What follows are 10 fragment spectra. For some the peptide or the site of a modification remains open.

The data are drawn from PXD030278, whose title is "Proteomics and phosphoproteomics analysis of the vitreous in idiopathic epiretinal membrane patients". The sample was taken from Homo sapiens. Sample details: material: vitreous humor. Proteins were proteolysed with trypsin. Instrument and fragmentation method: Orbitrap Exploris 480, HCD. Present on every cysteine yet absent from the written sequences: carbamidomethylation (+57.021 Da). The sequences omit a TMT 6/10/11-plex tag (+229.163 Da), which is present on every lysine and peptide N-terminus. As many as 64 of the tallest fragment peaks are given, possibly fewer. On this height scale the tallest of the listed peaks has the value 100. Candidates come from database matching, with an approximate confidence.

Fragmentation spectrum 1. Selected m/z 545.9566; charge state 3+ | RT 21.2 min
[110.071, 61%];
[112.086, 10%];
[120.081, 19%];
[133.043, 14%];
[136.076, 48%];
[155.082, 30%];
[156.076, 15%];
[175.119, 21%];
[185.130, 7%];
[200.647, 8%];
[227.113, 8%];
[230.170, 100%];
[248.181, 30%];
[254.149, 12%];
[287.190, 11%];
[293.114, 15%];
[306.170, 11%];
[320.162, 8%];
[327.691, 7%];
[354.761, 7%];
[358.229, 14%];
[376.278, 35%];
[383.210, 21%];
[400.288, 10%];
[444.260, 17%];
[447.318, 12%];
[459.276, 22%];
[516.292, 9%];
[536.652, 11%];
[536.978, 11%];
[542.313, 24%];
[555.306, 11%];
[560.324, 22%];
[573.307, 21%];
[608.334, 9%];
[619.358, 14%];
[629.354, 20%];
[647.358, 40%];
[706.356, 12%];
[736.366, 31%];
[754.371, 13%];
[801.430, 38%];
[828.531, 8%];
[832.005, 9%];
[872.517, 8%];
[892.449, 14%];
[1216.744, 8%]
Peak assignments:
- 175.119: y1
- 444.260: y4
- 573.307: y5
- 736.366: y6
- 892.449: y8
- 287.190: b1
- 358.229: b2
- 459.276: b3
- 560.324: b4
- 647.358: b5
- 801.430: b7
- 227.113: y2-NH3
- 542.313: b4-H2O
- 629.354: b5-H2O
- 619.358: a5
- 254.149: int. PGV
- 320.162: int. GVY
- 112.086: Imm-R-NH3
- 136.076: Imm-Y
- 230.170: whole tag
Peptide: GATTSPGVYELSS(-h2o)R
Confidence in the match: 0.75
Lower-ranked matches: GATTSPGVYELS(-h2o)SR - 0.10

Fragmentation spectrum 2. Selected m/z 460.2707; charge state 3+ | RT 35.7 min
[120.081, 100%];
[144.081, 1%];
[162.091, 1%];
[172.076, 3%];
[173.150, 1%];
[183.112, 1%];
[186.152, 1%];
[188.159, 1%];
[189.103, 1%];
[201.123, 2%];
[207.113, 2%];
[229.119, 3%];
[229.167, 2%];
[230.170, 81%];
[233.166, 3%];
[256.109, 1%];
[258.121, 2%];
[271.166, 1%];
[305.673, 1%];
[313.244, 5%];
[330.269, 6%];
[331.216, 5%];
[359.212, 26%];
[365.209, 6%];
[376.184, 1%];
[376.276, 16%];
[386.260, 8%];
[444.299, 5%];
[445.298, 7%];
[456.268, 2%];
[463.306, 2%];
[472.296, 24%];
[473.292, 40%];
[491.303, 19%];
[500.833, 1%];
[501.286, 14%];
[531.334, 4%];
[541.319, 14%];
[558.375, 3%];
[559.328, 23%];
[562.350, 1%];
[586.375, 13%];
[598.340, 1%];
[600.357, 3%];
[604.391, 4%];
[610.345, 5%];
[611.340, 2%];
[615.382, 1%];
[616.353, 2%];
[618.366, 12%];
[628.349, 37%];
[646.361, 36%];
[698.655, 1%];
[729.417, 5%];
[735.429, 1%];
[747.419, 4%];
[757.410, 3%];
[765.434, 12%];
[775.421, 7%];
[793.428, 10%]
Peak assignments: nothing assigned
Peptide: no peptide assigned

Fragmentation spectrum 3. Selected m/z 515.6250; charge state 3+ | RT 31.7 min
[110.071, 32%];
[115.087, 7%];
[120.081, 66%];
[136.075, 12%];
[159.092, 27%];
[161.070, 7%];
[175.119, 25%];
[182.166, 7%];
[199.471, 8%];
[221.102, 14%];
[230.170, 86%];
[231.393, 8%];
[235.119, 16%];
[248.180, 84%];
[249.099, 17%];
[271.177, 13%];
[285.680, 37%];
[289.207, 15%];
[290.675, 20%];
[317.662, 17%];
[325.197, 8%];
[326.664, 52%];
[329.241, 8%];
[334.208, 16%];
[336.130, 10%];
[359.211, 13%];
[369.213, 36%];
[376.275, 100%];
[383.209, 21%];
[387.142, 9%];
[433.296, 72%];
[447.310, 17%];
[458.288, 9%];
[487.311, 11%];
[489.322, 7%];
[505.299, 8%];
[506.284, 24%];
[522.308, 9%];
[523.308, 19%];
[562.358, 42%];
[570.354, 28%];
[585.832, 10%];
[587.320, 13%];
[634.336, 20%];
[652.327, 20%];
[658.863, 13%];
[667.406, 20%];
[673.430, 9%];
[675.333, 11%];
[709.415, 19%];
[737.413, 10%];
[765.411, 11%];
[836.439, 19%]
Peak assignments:
- 376.275: y1
- 562.358: y2
- 709.415: y3
- 359.211: b1
- 652.327: b4
- 326.664: b4++
- 765.411: b5
- 383.209: b5++
- 836.439: b6
- 317.662: b4-H2O++
- 737.413: a5
- 110.071: Imm-H
- 120.081: Imm-F
- 159.092: Imm-W
- 230.170: whole tag
Peptide: EHS(-h2o)SLAFWK
Confidence in the match: 0.45
Lower-ranked matches: EHSS(-h2o)LAFWK - 0.45

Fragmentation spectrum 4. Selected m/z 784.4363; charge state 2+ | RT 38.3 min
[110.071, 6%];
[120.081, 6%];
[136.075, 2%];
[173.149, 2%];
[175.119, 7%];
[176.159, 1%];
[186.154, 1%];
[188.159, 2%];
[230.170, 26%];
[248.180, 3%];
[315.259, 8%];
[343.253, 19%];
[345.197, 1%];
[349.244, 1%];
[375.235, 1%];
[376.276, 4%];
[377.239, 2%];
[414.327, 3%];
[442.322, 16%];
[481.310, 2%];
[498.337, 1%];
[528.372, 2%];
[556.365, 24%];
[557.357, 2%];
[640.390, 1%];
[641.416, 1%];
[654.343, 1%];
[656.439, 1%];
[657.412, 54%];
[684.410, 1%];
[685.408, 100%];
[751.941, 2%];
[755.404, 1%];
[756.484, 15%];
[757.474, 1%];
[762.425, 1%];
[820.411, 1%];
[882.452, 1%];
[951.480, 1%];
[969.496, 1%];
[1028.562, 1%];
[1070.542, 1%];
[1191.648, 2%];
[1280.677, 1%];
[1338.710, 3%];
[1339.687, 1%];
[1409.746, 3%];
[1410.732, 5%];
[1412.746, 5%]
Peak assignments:
- 175.119: y1
- 498.337: y4
- 1028.562: y9
- 1191.648: y10
- 377.239: b1
- 654.343: b3
- 882.452: b5
- 969.496: b6
- 1070.542: b7
- 1280.677: b9
- 481.310: y4-NH3
- 951.480: b6-H2O
- 349.244: a1
- 120.081: Imm-F
- 136.075: Imm-Y
- 230.170: whole tag
Peptide: FYNQ(deam)VSTPLLR
Confidence in the match: 0.85

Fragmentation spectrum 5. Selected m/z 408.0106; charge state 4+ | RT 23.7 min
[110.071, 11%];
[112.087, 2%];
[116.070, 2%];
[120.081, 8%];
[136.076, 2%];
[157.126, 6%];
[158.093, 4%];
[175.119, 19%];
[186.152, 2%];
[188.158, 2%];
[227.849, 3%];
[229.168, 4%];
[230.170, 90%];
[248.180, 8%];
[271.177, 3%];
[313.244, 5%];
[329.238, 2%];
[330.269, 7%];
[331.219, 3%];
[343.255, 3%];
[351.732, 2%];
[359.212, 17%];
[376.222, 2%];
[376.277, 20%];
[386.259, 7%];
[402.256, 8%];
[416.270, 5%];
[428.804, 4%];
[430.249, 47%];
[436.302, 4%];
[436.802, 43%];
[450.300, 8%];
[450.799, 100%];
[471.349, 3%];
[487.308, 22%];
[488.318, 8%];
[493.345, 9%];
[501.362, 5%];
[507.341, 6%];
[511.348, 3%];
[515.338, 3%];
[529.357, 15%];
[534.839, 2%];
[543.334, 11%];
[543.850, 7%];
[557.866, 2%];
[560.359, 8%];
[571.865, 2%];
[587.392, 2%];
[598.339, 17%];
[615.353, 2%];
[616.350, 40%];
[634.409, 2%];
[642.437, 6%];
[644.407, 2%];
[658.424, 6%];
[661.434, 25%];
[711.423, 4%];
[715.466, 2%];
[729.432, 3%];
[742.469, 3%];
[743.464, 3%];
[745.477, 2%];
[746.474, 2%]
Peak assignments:
- 376.277: y1
- 487.308: y2
- 616.350: y3
- 729.432: y4
- 543.850: y5++
- 359.212: b1
- 430.249: b2
- 543.334: b3
- 450.799: b4++
- 507.341: b5++
- 571.865: b6++
- 598.339: y3-H2O
- 711.423: y4-H2O
- 534.839: y5-H2O++
- 331.219: a1
- 402.256: a2
- 515.338: a3
- 471.349: int. LK
- 230.170: whole tag
Peptide: EALKLEE(-h2o)K
Confidence in the match: 0.85
Lower-ranked matches: EALKLE(-h2o)EK - 0.05

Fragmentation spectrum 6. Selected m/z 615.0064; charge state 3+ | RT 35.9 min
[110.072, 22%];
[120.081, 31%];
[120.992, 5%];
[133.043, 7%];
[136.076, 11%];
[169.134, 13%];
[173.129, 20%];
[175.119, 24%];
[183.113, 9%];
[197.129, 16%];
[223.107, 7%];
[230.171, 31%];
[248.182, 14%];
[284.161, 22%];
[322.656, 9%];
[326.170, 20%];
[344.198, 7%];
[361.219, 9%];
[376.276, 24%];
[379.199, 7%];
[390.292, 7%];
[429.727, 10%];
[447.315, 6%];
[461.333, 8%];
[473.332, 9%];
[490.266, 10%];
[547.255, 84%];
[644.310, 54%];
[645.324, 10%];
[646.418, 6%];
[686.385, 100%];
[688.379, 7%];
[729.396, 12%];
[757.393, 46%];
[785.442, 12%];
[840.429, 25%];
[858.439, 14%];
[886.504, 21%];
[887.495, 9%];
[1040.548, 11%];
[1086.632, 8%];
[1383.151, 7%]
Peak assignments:
- 175.119: y1
- 361.219: y3
- 490.266: y4
- 686.385: y6
- 785.442: y7
- 886.504: y8
- 1086.632: y10
- 547.255: b3
- 644.310: b4
- 757.393: b5
- 858.439: b6
- 344.198: y3-NH3
- 840.429: b6-H2O
- 1040.548: b8-H2O
- 729.396: a5
- 169.134: int. VP-CO
- 197.129: int. VP
- 326.170: int. DPI
- 230.171: whole tag
Peptide: DSDPITVTVPVEVSR
Confidence in the match: 0.99

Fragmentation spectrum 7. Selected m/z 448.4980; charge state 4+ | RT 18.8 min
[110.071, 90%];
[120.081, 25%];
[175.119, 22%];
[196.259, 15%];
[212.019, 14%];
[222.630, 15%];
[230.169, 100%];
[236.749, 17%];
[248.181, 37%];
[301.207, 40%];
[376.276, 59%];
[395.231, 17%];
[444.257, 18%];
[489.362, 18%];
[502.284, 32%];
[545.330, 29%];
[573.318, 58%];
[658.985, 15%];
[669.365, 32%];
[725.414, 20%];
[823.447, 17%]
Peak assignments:
- 175.119: y1
- 444.257: y4
- 222.630: y4++
- 669.365: y7
- 823.447: y9
- 502.284: b4
- 573.318: b5
- 725.414: b7-H2O
- 230.169: whole tag
Peptide: GSAGALGPQGPPGAP(ox)GVR
Confidence in the match: 0.40

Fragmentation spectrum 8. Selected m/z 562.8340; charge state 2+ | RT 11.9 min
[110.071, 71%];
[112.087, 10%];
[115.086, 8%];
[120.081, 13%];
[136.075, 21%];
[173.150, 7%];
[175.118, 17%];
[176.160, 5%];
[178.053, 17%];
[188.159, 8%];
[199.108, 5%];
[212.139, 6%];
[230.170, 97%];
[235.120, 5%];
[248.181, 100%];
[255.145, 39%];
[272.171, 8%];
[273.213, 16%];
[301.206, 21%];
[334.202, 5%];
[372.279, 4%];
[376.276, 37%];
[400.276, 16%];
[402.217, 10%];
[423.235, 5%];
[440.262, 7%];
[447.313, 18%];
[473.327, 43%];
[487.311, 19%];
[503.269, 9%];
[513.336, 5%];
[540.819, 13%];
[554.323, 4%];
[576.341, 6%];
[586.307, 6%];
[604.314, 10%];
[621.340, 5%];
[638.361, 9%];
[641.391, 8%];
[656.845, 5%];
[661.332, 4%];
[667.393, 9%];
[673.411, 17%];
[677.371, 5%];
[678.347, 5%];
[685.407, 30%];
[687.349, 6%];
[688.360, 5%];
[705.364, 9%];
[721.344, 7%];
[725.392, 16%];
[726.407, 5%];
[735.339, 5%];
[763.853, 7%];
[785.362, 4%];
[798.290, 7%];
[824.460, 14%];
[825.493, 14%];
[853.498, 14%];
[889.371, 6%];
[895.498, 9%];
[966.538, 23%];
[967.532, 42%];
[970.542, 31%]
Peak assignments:
- 175.118: y1
- 272.171: y2
- 440.262: y4
- 638.361: y6
- 725.392: y7
- 824.460: y8
- 301.206: b1
- 400.276: b2
- 487.311: b3
- 685.407: b5
- 853.498: b7
- 255.145: y2-NH3
- 423.235: y4-NH3
- 621.340: y6-NH3
- 667.393: b5-H2O
- 273.213: a1
- 372.279: a2
- 554.323: precursor-NH3++
- 112.087: Imm-R-NH3
- 230.170: whole tag
Peptide: AVSPTPAPR
Confidence in the match: 0.99

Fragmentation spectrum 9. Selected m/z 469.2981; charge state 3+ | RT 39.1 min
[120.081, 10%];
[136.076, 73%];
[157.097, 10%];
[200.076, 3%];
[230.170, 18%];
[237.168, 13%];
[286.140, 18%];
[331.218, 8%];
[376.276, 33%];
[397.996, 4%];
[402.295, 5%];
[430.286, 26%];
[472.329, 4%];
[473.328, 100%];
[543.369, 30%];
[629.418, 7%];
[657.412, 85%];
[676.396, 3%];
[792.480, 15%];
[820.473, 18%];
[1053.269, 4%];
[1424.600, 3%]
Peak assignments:
- 376.276: y1
- 473.328: y2
- 237.168: y2++
- 331.218: b1
- 430.286: b2
- 543.369: b3
- 657.412: b4
- 820.473: b5
- 402.295: a2
- 629.418: a4
- 792.480: a5
- 136.076: Imm-Y
- 230.170: whole tag
Peptide: TVLNYLPK
Confidence in the match: 0.99

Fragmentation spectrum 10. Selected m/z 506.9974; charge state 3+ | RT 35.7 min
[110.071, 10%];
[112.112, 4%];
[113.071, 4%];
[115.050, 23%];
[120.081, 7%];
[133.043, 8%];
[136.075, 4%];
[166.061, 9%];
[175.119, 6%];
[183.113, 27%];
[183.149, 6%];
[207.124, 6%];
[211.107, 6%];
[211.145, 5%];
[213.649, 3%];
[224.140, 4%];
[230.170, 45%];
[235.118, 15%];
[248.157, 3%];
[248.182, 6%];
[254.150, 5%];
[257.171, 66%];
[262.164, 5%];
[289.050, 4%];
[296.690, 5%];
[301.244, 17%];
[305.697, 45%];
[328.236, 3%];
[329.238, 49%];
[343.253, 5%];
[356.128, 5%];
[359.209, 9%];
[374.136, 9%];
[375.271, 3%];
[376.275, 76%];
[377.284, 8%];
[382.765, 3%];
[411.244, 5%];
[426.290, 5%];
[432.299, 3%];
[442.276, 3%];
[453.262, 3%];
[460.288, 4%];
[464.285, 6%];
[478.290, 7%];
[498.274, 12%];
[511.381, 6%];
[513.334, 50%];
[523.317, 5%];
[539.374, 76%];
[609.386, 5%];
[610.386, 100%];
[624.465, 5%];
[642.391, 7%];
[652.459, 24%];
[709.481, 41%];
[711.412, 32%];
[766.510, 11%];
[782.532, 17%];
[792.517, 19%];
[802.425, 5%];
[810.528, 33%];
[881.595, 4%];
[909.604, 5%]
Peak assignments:
- 376.275: y1
- 513.334: y2
- 257.171: y2++
- 610.386: y3
- 305.697: y3++
- 329.238: b1
- 426.290: b2
- 539.374: b3
- 652.459: b4
- 709.481: b5
- 810.528: b6
- 909.604: b7
- 792.517: b6-H2O
- 301.244: a1
- 511.381: a3
- 624.465: a4
- 782.532: a6
- 881.595: a7
- 183.149: int. PL-CO
- 207.124: int. PH-CO
- 211.145: int. PL
- 235.118: int. PH
- 110.071: Imm-H
- 230.170: whole tag
Peptide: VPLLGTVPHK
Confidence in the match: 0.99